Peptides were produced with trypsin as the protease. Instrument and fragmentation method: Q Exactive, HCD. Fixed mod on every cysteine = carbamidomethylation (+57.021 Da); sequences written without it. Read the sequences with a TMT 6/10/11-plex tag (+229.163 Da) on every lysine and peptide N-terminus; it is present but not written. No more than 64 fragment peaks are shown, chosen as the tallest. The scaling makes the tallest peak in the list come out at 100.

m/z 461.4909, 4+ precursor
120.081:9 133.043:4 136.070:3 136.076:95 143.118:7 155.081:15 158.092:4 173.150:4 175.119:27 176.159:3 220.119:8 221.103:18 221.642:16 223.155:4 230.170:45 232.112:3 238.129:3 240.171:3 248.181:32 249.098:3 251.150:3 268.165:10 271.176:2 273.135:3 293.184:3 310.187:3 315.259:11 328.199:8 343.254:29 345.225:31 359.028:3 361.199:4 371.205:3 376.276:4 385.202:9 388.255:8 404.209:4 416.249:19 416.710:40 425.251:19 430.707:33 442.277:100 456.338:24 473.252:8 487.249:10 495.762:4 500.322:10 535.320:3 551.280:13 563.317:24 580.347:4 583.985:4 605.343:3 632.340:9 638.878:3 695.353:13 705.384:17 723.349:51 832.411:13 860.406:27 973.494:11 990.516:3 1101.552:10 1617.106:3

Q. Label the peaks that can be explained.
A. y1 = 175.12 | y3 = 345.23 | y4 = 442.28 | y4^2+ = 221.64 | y5 = 605.34 | b1 = 416.25 | b2 = 563.32 | b3 = 723.35 | b4 = 860.41 | b4^2+ = 430.71 | b5 = 973.49 | b5^2+ = 487.25 | b6 = 1101.55 | b6^2+ = 551.28 | y1-NH3 = 158.09 | y2-NH3 = 271.18 | y3-NH3 = 328.20 | y4-NH3 = 425.25 | a1 = 388.26 | a2 = 535.32 | a3 = 695.35 | a4 = 832.41 | int PG = 155.08 | int HI-CO = 223.16 | int HI = 251.15 | int PGI = 268.17 | F immonium = 120.08 | C(cam) immonium = 133.04 | Y immonium = 136.08 | whole tag = 230.17

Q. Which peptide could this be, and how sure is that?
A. WFCHIQHYPGIR - confident, 99%

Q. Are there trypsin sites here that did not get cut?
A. Zero.